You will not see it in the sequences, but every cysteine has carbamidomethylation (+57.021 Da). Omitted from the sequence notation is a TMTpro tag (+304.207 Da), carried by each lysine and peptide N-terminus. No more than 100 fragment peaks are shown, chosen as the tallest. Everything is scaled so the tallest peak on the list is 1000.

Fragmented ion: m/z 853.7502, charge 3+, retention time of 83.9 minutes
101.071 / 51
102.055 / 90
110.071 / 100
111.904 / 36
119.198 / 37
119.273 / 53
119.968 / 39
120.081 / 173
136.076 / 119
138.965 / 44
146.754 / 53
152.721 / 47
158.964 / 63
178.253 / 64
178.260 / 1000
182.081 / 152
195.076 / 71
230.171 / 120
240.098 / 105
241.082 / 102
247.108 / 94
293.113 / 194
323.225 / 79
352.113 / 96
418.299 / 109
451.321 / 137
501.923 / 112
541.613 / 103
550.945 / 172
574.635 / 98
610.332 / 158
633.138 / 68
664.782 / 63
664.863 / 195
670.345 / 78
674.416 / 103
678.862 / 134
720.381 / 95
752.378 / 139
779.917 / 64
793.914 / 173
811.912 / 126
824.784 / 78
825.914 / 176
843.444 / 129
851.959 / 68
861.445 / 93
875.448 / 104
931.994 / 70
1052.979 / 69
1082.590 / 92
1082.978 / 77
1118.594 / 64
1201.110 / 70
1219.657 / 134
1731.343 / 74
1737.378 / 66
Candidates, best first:
  LQQFFNHHM[+15.9949]FVLEQEEY (prob. 98%)
Modifications: oxidation on M9; Calculated mass: 2558.2225 Da; Mass error: +2.5 ppm; Matched intensity: 34%; Backbone bonds with an ion: 10 of 16; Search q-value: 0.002; Precursor neutral mass: 2558.229 Da; Termini: one end was not made by the enzyme; Order not fixed by the main ion series: F4-N6, E13-E16
Assigned peaks: 293.113: y2-H2O, 825.914: b10++, 120.081: imm(F), 610.332: b7++, 182.081: y1, 752.378: b9++, 1219.657: b7, 678.862: b8++, 136.076: imm(Y), 418.299: b1, 875.448: b11++, 674.416: b3, 110.071: imm(H), 1082.590: b6, 102.055: imm(E), 670.345: b8-NH3++, 931.994: b12++, 101.071: imm(Q)

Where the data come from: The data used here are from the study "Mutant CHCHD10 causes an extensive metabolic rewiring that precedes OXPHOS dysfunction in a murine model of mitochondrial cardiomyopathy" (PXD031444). Taxonomy: Mus musculus. Sample conditions: material: heart. Digestion: trypsin. MS/MS on Orbitrap Fusion Lumos, fragmentation by HCD.